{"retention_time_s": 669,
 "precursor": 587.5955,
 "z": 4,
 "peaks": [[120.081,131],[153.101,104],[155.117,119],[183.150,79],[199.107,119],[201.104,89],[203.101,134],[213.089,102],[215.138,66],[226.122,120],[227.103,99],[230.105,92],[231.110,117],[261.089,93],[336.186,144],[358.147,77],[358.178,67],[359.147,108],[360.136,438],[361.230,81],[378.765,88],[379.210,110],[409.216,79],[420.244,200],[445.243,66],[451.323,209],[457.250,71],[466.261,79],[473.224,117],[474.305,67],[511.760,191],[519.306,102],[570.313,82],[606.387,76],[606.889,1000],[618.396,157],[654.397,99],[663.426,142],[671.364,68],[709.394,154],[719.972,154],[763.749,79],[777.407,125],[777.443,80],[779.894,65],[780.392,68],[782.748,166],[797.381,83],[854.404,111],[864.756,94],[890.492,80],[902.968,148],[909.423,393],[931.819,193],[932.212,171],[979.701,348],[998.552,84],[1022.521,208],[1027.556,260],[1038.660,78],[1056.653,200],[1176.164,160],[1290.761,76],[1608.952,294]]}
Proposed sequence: (+304.21)-DVC(+57.02)TELLPLIK(+304.21)PQGR (confident, 99%)
Precursor error: -2.6 ppm; Bond coverage: 7 of 14; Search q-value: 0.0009; Protein match: Carbonyl reductase [NADPH] 1 (CBR1, P16152); Organism: Homo sapiens
Peak annotations:
457.250 → y4
606.889 → y8++
663.426 → y9++ +L
719.972 → y10++ +L
420.244 → b1 +(+304.21)-D
519.306 → b2 +V
780.392 → b4 +C(+57.02)T
909.423 → b5 +E
1022.521 → b6 +L

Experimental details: Sample: Homo sapiens. The sample: run type: fraction series; material: spinal cord tissue; extract: high-pH reversed-phase peptide fraction; fraction: 25. The proteins had been digested by trypsin. Spectra from Orbitrap Astral, fragmentation method HCD.